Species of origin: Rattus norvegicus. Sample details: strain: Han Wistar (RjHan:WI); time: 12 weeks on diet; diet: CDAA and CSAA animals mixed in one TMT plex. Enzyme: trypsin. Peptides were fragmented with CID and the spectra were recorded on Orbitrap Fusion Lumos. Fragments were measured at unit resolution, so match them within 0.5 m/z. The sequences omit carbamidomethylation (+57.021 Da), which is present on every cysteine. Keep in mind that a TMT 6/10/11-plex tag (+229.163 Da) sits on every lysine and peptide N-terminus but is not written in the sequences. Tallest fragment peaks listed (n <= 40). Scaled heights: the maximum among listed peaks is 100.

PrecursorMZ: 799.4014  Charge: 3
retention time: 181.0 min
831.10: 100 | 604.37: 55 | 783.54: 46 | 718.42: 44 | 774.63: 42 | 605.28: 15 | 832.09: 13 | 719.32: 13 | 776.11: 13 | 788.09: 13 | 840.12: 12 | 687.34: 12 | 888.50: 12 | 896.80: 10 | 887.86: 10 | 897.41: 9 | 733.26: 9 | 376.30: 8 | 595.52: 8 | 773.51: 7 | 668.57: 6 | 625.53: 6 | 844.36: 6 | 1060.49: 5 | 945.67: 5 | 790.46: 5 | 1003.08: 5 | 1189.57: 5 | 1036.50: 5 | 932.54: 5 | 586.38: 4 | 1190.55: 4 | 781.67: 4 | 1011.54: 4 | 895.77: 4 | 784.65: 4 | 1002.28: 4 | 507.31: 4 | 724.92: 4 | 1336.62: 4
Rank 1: D(-h2o)GGQQFSEEFQTLNPMK (confidence 0.60); DGGQQFS(-h2o)EEFQTLNPMK (confidence 0.10); DGGQQFSEE(-h2o)FQTLNPMK (confidence 0.10)
Precursor neutral mass: 2395.182 Da
Matched peaks under the best match:
831.10: 100 "b13-H2O++" | 604.37: 55 "y3" | 783.54: 46 "b12++" | 718.42: 44 "y4" | 774.63: 42 "b12-H2O++" | 605.28: 15 "y3 13C" | 832.09: 13 "none" | 719.32: 13 "y4 13C" | 776.11: 13 "none" | 788.09: 13 "none" | 840.12: 12 "b13++" | 687.34: 12 "none" | 888.50: 12 "none" | 896.80: 10 "b14++" | 887.86: 10 "b14-H2O++" | 897.41: 9 "none" | 733.26: 9 "y10++ or b11++" | 376.30: 8 "y1" | 595.52: 8 "b9++ or y8-H2O++" | 773.51: 7 "none" | 668.57: 6 "none" | 625.53: 6 "none" | 844.36: 6 "b6" | 1060.49: 5 "b8" | 945.67: 5 "b15++" | 790.46: 5 "none" | 1003.08: 5 "none" | 1189.57: 5 "b9" | 1036.50: 5 "none" | 932.54: 5 "y6" | 586.38: 4 "none" | 1190.55: 4 "b9 13C" | 781.67: 4 "none" | 1011.54: 4 "none" | 895.77: 4 "none" | 784.65: 4 "none" | 1002.28: 4 "none" | 507.31: 4 "y2" | 724.92: 4 "none" | 1336.62: 4 "none"